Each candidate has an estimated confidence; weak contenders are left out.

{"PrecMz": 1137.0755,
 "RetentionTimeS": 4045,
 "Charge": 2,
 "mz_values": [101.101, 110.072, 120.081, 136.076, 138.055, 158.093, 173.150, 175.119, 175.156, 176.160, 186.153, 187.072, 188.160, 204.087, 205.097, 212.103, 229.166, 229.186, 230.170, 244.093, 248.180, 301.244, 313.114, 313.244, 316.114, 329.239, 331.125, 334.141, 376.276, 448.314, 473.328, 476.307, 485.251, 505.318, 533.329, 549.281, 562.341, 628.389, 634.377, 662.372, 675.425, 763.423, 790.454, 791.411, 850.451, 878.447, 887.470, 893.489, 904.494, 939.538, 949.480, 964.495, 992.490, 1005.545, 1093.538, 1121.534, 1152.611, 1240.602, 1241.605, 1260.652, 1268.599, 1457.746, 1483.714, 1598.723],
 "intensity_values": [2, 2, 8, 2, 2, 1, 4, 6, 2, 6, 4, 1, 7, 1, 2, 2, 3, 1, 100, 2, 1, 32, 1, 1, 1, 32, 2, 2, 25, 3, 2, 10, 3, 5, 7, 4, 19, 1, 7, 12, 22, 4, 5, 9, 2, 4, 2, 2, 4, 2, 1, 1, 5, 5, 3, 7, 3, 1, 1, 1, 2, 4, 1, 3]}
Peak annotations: 120.081: immonium F, 187.072: internal GE, 205.097: internal FG, 230.170: tag ion, 244.093: internal NE, 301.244: a1, 313.114: internal ESN-H2O, 316.114: internal GEE, 329.239: b1, 331.125: internal ESN, 334.141: internal FGE, 376.276: y1, 448.314: a2, 476.307: b2, 505.318: y2, 533.329: b3, 562.341: y3, 634.377: a4, 662.372: b4, 675.425: y4, 763.423: a5, 790.454: y5, 791.411: b5, 850.451: a6, 878.447: b6, 887.470: y6-NH3, 904.494: y6, 964.495: a7, 992.490: b7, 1005.545: y7, 1093.538: a8, 1121.534: b8, 1152.611: y8, 1240.602: a9, 1241.605: a9 13C, 1268.599: b9, 1598.723: b12
Proposed peptide: (tmt)-VFGEESNEFTNDLGEK(tmt)
Confidence: high, 99%
Modified residues: a TMT 6/10/11-plex tag on the N-terminus and a TMT 6/10/11-plex tag on K16
Chemical formula: C94[13C]8H155N21[15N]2O35
Cleavages seen: 15 of 15
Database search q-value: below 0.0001
Species: Mus musculus
Order not shown by the fragments: none

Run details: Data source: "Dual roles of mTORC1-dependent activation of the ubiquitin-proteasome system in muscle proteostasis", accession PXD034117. The analysed material came from Mus musculus. Sample conditions: material: skeletal muscle. Digestion enzyme: trypsin. The mass spectrometer used for acquisition was Q Exactive HF.